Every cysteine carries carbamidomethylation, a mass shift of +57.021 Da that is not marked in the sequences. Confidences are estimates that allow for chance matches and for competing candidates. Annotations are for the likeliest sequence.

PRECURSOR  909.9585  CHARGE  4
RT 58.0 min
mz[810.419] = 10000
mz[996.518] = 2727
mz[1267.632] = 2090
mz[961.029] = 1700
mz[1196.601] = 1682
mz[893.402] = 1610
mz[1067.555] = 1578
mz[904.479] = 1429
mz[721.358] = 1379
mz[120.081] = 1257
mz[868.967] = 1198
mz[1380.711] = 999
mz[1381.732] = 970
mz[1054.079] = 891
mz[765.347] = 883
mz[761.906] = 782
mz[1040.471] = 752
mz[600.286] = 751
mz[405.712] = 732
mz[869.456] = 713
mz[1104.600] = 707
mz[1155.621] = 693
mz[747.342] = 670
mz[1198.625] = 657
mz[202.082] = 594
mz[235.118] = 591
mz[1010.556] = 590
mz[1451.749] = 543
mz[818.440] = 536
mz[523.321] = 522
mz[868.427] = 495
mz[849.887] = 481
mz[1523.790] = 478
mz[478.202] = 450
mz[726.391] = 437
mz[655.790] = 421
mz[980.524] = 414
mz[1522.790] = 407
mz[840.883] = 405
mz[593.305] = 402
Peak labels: 120.081: immonium F, 202.082: internal-SN, 235.118: internal-PH, 405.712: y7^2+, 478.202: b5, 593.305: internal-PHASTV, 600.286: y5, 655.790: b13-H2O^2+, 726.391: y14^2+, 747.342: b8-H2O, 761.906: y15^2+, 765.347: b8, 810.419: y7, 818.440: y16^2+, 849.887: b17-H2O^2+, 868.967: y17^2+, 893.402: b9, 904.479: y18^2+, 961.029: y19^2+, 996.518: y9, 1010.556: y20^2+, 1040.471: b10, 1054.079: y21^2+, 1067.555: y10, 1104.600: y22^2+, 1196.601: y11, 1198.625: y24^2+, 1267.632: y12, 1380.711: y13, 1451.749: y14, 1522.790: y15, 1523.790: y15 isotope
Peptide call: GDPHASTVQFSNSTTSVLATLAALAEASVPLSNSHR
How sure: very high
Chemical formula: C155H250N46O55
Theoretical neutral mass: 3635.8180 Da
Bonds covered: 21 of 35
Source protein: GA-binding protein subunit beta-2 (GABPB2, Q8TAK5)
Neutral mass: 3635.805 Da

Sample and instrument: Sample organism: Homo sapiens. MS2 fragmentation method: HCD.